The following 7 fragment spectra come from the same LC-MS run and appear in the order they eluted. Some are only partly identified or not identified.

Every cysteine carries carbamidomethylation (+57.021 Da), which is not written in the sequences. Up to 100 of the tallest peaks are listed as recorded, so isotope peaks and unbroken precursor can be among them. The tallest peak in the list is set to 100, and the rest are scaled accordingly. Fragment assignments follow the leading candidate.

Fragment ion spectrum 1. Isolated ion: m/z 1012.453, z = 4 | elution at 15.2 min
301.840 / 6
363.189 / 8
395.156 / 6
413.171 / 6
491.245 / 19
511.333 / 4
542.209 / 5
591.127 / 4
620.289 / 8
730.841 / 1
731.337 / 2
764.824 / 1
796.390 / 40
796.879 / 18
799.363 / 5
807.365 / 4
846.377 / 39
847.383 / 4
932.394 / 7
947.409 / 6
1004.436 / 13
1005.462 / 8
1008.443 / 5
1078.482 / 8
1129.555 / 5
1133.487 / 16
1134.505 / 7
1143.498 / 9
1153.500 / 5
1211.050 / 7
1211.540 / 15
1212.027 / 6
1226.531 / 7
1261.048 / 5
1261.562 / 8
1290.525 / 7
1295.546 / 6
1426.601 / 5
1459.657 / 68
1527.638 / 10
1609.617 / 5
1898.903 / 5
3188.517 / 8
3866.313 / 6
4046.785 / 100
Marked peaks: 363.189 y3 +SEK, 491.245 y5 +GA, 620.289 y6 +E, 846.377 y8 +PE, 1004.436 y10 +SA, 1133.487 y11 +E, 1211.050 y22^2+, 932.394 b8, 1426.601 b12, 1527.638 b13 +T, 413.171 b4-18, 542.209 b5-18, 4046.785 precursor, 847.383 y8 isotope
Likeliest peptide: EEATEKEDVEEHTVHETAQEEHPTKESAPEEGASEK - 90%
Chemical formula: C166H256N46O72
Bonds covered: 10 of 35
Protein: AMP-activated protein kinase glycogen-binding domain-containing protein (SMACR_07073, A0A8S8ZLW7)
Organism: Sordaria macrospora

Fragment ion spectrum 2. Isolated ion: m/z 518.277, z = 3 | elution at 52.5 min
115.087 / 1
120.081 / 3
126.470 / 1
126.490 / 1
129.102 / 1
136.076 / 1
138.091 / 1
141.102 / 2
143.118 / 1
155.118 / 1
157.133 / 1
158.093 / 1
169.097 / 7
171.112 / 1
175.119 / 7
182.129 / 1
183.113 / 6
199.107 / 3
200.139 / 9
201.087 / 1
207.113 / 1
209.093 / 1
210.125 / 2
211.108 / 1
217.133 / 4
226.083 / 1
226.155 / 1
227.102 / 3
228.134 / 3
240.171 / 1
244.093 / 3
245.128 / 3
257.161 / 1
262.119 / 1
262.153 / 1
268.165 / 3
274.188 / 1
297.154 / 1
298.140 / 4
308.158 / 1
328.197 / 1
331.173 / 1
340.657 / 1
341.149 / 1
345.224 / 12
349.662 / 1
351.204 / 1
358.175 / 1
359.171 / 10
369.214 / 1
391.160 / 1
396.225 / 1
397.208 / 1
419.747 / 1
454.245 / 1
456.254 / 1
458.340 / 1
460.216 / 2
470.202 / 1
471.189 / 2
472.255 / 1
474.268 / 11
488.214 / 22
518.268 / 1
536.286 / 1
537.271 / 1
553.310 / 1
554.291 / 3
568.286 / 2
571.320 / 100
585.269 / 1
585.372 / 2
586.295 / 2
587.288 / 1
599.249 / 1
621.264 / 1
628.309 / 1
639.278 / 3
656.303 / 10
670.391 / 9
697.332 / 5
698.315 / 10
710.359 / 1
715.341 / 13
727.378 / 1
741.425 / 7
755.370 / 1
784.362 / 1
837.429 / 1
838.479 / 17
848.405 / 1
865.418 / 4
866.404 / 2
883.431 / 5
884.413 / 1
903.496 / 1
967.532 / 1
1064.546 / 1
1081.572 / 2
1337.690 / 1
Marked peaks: 472.255 y5, 838.479 y8 +LPR, 419.747 y8^2+, 967.532 y9 +E, 727.378 y13^2+, 586.295 b5, 715.341 b6 +E, 358.175 b6^2+, 1081.572 b9 +LPR, 129.102 y1-18, 211.108 b2-18, 568.286 b5-18, 697.332 b6-18, 698.315 b6-17, 349.662 b6-17^2+, 1064.546 b9-17
Likeliest peptide: VENRSELPRPGGNK - 60%

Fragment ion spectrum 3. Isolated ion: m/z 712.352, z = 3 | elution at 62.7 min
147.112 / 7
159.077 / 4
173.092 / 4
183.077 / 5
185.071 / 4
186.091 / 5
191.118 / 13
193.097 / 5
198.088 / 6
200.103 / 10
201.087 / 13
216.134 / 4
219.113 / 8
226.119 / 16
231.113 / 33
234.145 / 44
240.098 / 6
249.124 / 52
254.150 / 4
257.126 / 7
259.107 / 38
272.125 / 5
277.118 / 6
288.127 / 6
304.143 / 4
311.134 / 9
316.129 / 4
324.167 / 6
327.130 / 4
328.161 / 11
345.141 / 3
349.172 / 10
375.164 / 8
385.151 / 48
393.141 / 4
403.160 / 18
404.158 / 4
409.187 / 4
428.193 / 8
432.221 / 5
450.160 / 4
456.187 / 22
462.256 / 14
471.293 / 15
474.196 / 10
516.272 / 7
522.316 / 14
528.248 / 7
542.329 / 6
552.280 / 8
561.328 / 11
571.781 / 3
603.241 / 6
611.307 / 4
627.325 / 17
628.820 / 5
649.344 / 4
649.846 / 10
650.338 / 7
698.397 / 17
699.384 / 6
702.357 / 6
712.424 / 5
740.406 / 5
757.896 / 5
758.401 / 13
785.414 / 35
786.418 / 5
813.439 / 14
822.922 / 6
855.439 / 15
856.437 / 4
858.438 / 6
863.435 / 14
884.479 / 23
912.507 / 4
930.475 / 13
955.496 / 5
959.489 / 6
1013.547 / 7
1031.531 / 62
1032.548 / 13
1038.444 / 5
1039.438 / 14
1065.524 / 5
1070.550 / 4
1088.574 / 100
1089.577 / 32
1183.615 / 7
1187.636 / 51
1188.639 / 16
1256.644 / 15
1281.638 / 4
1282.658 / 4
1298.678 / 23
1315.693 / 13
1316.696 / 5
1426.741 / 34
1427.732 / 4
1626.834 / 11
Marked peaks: 147.112 y1 +K, 234.145 y2 +S, 349.172 y3 +D, 462.256 y4 +L, 561.328 y5 +V, 785.414 y7 +SH, 884.479 y8 +V, 1031.531 y9 +F, 516.272 y9^2+, 1088.574 y10 +G, 1187.636 y11 +V, 1315.693 y12 +Q, 757.896 y14^2+ +AQ, 277.118 b2 +EF, 216.134 y2-18, 1013.547 y9-18, 1070.550 y10-18, 1298.678 y12-17, 649.344 y12-18^2+, 649.846 y12-17^2+, 1426.741 y13-17, 1626.834 y15-17, 259.107 b2-18, 316.129 b3-18, 403.160 b4-18, 474.196 b5-18, 603.241 b6-18, 249.124 a2, 159.077 int(SA), 173.092 int(AE-28), 183.077 int(AE-18), 200.103 int(AQ), 201.087 int(AE), 257.126 int(QQ), 272.125 int(AEA), 324.167 int(VSH), 328.161 int(AQQ), 345.141 int(GSAE), 432.221 int(QVGF), 786.418 y7 isotope, 1089.577 y10 isotope, 1188.639 y11 isotope, 1316.696 y12 isotope
Likeliest peptide: EFGSAEAQQVGFVSHVLDSK - 99%
Chemical formula: C94H143N25O32
Bonds covered: 13 of 19
Protein: Uncharacterized protein (SMACR_06561, A0A8S8ZXB7)
Organism: Sordaria macrospora
Another precursor seems to contribute: GYGGDVWFPQPAPEDHPLR (3+), giving 450.160 b5, 522.316 y4, 863.435 y7, 1256.644 y11

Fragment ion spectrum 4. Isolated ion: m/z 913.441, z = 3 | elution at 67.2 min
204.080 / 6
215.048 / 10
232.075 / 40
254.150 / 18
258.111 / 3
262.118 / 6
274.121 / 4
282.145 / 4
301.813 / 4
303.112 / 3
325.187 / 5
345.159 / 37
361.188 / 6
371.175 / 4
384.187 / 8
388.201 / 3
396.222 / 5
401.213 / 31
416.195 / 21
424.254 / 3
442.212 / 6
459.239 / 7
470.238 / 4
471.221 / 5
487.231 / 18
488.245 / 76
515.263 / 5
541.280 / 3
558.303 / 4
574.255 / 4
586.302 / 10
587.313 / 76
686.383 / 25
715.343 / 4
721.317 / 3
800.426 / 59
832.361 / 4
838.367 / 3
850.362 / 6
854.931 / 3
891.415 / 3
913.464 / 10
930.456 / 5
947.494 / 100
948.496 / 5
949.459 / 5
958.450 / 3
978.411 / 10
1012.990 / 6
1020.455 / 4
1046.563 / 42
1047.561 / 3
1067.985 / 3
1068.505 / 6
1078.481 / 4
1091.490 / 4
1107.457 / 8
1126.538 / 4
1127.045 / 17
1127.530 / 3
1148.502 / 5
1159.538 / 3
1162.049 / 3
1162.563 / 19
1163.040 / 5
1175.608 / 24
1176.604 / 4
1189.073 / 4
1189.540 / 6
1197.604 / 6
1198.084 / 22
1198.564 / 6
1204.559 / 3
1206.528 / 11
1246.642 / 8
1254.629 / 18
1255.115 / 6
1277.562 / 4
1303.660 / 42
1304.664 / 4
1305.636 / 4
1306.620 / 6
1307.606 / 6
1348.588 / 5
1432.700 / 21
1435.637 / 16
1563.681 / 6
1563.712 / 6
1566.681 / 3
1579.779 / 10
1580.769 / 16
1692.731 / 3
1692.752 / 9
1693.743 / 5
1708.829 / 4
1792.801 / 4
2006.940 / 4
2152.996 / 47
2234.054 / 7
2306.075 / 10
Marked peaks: 401.213 y3 +PER, 488.245 y4 +S, 587.313 y5 +V, 686.383 y6 +V, 800.426 y7 +N, 947.494 y8 +F, 1046.563 y9 +V, 1175.608 y10 +E, 1246.642 y11 +A, 1303.660 y12 +G, 1432.700 y13 +E, 1579.779 y14 +F, 2152.996 y19, 1126.538 y20^2+ +V, 1162.049 y21^2+ +A, 232.075 b2 +AC, 345.159 b3 +L, 416.195 b4 +A, 487.231 b5 +A, 586.302 b6 +V, 715.343 b7 +E, 1159.538 b11, 1306.620 b12 +F, 1435.637 b13 +E, 1563.712 b15 +GA, 1692.752 b16 +E, 384.187 y3-17, 470.238 y4-18, 471.221 y4-17, 930.456 y8-17, 2006.940 y18-17, 1068.505 y19-17^2+, 2306.075 y21-17, 1189.073 y22-17^2+, 838.367 b16-17^2+, 1067.985 b20-17^2+, 2234.054 b21-17, 204.080 a2, 388.201 a4, 459.239 a5, 558.303 a6, 262.118 int(FN), 274.121 int(CL), 361.188 int(VFN), 948.496 y8 isotope, 1047.561 y9 isotope, 1176.604 y10 isotope, 1304.664 y12 isotope, 1580.769 y14 isotope, 1693.743 b16 isotope
Likeliest peptide: ACLAAVENSDKFEGAEVFNVVSPER - 99%
Chemical formula: C118H184N32O41S
Bonds covered: 18 of 24
Protein: NAD-dependent epimerase/dehydratase domain-containing protein (SMACR_08813, A0A8S8ZDX6)
Organism: Sordaria macrospora

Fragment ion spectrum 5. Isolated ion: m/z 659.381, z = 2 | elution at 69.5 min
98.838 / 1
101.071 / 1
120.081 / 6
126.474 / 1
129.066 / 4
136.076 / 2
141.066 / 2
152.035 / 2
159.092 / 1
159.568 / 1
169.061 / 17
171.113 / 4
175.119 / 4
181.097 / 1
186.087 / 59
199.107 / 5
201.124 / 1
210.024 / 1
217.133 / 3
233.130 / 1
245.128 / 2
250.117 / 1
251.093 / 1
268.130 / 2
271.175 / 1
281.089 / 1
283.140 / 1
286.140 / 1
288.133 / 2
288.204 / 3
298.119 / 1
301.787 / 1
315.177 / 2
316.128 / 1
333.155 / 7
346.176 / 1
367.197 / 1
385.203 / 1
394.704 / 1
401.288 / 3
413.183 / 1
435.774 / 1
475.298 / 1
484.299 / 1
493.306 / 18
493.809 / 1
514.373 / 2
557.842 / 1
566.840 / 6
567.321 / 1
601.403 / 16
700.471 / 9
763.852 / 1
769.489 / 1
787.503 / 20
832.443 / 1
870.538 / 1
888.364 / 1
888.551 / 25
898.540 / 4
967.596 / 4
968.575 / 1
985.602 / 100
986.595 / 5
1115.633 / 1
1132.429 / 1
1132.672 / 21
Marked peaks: 175.119 y1 +R, 288.204 y2 +L, 401.288 y3 +I, 514.373 y4 +L, 601.403 y5 +S, 700.471 y6 +V, 787.503 y7 +S, 888.551 y8 +T, 985.602 y9 +P, 493.306 y9^2+, 1132.672 y10 +F, 566.840 y10^2+, 186.087 b2 +GQ, 333.155 b3 +F, 271.175 y2-17, 769.489 y7-18, 870.538 y8-18, 435.774 y8-18^2+, 967.596 y9-18, 968.575 y9-17, 484.299 y9-18^2+, 169.061 b2-17, 316.128 b3-17, 413.183 b4-17, 171.113 int(PT-28), 181.097 int(PT-18), 199.107 int(PT), 201.124 int(SL), 217.133 int(FP-28), 245.128 int(FP), 268.130 int(PTS-18), 286.140 int(PTS), 346.176 int(FPT), 101.071 immonium Q, 120.081 immonium F, 493.809 y9^2+ isotope
Likeliest peptide: GQFPTSVSLILR - 99%
Chemical formula: C60H100N16O17
Bonds covered: 10 of 11
Protein: DEAD/DEAH box helicase (SMACR_01134, A0A8S8ZM46)
Organism: Sordaria macrospora

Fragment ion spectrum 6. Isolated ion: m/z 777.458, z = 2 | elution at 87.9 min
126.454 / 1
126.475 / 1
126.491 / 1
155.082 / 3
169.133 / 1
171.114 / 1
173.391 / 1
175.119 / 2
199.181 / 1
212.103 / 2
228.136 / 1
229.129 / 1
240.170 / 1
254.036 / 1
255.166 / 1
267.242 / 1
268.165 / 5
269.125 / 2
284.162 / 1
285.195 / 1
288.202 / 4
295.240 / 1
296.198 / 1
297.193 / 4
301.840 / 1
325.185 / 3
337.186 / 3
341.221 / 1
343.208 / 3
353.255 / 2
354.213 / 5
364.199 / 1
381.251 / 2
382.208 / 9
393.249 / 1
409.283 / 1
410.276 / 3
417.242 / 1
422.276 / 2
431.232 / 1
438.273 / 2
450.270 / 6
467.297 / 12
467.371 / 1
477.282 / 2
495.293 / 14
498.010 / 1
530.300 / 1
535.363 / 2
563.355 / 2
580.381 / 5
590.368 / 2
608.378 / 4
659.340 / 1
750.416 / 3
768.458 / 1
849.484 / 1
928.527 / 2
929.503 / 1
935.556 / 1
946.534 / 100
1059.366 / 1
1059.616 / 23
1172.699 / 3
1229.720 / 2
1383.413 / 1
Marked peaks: 175.119 y1 +R, 288.202 y2 +I, 417.242 y3 +E, 750.416 y6 +SFV, 849.484 y7 +V, 946.534 y8 +P, 1059.616 y9 +I, 1172.699 y10 +L, 1229.720 y11 +G, 171.114 b2 +LG, 228.136 b3 +G, 325.185 b4 +P, 382.208 b5 +G, 495.293 b6 +L, 608.378 b7 +I, 928.527 y8-18, 929.503 y8-17, 364.199 b5-18, 477.282 b6-18, 590.368 b7-18, 297.193 a4, 354.213 a5, 467.297 a6, 580.381 a7, 768.458 precursor-18^2+, 155.082 int(GP), 212.103 int(GGP), 268.165 int(PGL), 269.125 int(GGPG), 284.162 int(PVS), 381.251 int(PGLI), 530.300 int(PVSFV), 659.340 int(PVSFVE)
Likeliest peptide: LGGPGLIPVSFVEIR - 99%
Chemical formula: C73H120N18O19
Bonds covered: 11 of 14
Protein: Uncharacterized protein (SMACR_04720, A0A8S8ZJJ2)
Organism: Sordaria macrospora

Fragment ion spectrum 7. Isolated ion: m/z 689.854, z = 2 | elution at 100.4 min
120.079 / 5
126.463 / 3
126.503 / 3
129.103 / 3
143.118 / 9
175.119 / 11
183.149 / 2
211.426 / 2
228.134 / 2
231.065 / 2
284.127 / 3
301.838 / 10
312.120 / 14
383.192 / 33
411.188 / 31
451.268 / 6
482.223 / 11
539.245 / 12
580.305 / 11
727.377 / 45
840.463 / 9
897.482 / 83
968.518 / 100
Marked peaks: 175.119 y1 +R, 451.268 y3 +YI, 580.305 y4 +E, 727.377 y5 +F, 840.463 y6 +L, 897.482 y7 +G, 968.518 y8 +A, 312.120 b3 +[-17.0265]-QEA, 411.188 b4 +V, 482.223 b5 +A, 539.245 b6 +G, 284.127 a3, 383.192 a4, 228.134 int(VAG), 120.079 immonium F
Likeliest peptide: [-17.0265]-QEAVAGLFEYIR - 99%
Chemical formula: C64H95N15O19
Bonds covered: 8 of 11
Protein: DM2 domain-containing protein (SMACR_07805, A0A8S8ZKA4)
Organism: Sordaria macrospora

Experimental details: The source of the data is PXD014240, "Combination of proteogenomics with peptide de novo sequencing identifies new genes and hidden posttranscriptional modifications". This sample is of Sordaria macrospora origin. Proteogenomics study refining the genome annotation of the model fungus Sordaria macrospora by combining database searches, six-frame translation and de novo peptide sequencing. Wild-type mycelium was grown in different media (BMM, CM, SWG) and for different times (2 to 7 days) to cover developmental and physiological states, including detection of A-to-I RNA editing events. Conditions of this sample: strain: R19027 (wild type); genotype: wild type; genome: PRJNA391581; material: mycelium; time: 7 days; medium: BMM liquid medium; method: trypsin digestion, pH 8. Cleaved with trypsin.